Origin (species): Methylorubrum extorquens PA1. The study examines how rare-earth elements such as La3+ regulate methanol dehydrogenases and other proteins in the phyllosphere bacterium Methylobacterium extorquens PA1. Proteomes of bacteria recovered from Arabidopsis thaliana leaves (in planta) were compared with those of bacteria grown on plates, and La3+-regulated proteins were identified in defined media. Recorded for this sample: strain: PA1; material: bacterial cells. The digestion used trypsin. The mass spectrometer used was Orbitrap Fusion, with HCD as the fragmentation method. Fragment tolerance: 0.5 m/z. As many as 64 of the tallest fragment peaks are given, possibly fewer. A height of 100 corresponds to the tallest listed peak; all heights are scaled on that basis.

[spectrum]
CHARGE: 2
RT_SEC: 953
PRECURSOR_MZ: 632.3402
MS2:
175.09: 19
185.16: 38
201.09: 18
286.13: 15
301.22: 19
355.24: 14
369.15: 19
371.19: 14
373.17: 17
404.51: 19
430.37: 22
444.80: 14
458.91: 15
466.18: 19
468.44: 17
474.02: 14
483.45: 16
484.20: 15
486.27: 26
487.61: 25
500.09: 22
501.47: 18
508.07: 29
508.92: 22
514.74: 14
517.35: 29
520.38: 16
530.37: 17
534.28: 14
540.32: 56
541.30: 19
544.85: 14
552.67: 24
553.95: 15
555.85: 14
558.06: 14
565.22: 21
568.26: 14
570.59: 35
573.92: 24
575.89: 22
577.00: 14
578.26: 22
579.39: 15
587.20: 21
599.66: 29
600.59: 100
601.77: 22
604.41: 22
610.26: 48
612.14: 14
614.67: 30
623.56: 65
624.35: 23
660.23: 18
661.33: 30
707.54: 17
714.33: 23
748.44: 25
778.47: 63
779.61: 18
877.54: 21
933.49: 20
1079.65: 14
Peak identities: y5 (578.26), y6 +E (707.54), y7 +A (778.47), y8 +V (877.54), y10 +TT (1079.65), y10^2 (540.32), y11^2 +A (575.89), b2 +IA (185.16), b3 +T (286.13), b5 +TV (486.27), b4-H2O (369.15), prec-H2O^2 (623.56), y7 isotope (779.61)
Leading candidate: IATTVAEAM[Oxidation]GRK
Est. probability: 0.99
Alternatives: none close
Modified residues: oxidation on M9; Intensity explained: 26%; Bond coverage: 7 of 11; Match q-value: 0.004; Neutral mass: 1262.666 Da